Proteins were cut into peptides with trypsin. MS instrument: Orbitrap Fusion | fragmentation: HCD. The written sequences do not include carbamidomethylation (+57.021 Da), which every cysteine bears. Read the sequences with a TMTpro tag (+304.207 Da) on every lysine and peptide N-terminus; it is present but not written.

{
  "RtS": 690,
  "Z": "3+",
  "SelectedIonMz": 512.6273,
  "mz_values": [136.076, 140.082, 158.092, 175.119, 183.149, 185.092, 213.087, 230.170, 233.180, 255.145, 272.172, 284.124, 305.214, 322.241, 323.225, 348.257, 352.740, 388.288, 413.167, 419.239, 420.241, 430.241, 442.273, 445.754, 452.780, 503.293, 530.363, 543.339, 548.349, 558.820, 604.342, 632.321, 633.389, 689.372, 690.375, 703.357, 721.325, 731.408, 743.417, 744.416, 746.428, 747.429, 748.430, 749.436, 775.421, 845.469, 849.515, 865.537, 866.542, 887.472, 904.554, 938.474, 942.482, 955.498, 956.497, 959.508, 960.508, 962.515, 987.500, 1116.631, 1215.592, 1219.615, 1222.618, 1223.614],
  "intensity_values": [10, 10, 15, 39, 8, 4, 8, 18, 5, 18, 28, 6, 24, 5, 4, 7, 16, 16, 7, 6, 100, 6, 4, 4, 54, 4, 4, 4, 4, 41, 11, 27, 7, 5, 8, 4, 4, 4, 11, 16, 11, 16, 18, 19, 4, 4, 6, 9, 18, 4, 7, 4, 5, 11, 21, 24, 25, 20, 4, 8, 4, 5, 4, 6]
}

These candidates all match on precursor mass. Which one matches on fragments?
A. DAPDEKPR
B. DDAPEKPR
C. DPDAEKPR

C, i.e. DPDAEKPR.

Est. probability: 0.99
Annotation:
175.119 → y1
272.172 → y2
352.740 → y3++
904.554 → y5
452.780 → y5++
1116.631 → y7
558.820 → y7++
420.241 → b1
632.321 → b3
703.357 → b4
158.092 → y1-NH3
255.145 → y2-NH3
185.092 → int. PD-CO
213.087 → int. PD
284.124 → int. PDA
413.167 → int. PDAE
530.363 → int. KP
633.389 → int. AEK
845.469 → int. PDAEK
305.214 → intact tag